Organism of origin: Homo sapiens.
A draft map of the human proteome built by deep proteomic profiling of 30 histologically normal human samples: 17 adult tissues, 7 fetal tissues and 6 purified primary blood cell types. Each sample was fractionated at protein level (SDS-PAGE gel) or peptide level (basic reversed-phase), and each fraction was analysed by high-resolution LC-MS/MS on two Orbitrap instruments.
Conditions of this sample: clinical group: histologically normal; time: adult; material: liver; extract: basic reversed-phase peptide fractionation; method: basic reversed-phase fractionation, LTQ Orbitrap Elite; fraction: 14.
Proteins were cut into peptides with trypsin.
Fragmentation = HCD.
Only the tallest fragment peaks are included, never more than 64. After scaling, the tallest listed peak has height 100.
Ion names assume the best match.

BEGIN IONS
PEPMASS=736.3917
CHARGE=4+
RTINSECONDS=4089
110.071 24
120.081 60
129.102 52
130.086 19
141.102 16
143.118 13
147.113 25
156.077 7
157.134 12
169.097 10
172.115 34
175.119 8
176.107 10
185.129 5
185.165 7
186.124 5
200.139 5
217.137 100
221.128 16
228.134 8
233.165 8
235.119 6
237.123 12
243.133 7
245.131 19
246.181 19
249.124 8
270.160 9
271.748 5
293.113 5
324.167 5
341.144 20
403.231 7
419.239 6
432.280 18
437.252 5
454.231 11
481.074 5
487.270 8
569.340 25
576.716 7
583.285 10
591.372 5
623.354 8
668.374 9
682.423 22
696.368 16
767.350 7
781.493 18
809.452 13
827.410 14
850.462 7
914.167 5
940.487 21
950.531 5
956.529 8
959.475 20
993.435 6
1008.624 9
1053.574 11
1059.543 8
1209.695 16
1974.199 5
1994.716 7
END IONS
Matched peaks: immonium H = 110.071, immonium F = 120.081, y1-H2O = 129.102, y1-NH3 = 130.086, y1 = 147.113, int(GK) = 186.124, int(NL-CO) = 200.139, a2 = 217.137, int(FT-CO) = 221.128, int(NL) = 228.134, b2 = 245.131, y2 = 246.181, int(FT) = 249.124, int(HSV) = 324.167, int(PQD) = 341.144, y4 = 432.280, int(VIHS) = 437.252, int(PQDI) = 454.231, b5 = 487.270, y5 = 569.340, y6 = 682.423, y7 = 781.493, b8 = 827.410, b9 = 940.487, y9 = 1008.624, b10 = 1053.574, y11 = 1209.695
Candidate peptides:
1. MIGGKPQDIIFTSGGTESNNLVIHSVVK isolated at M+1 (0.90)
Chemical formula: C129H213N35O41S
Protein match: Selenocysteine lyase (SCLY, Q96I15)
Measured neutral mass: 2941.538 Da (M+1 peak)
Residues the ladder does not order: M1-I2, G3-K5, P6-D8, F11-E17, S18-N19, N20-L21, S25-V26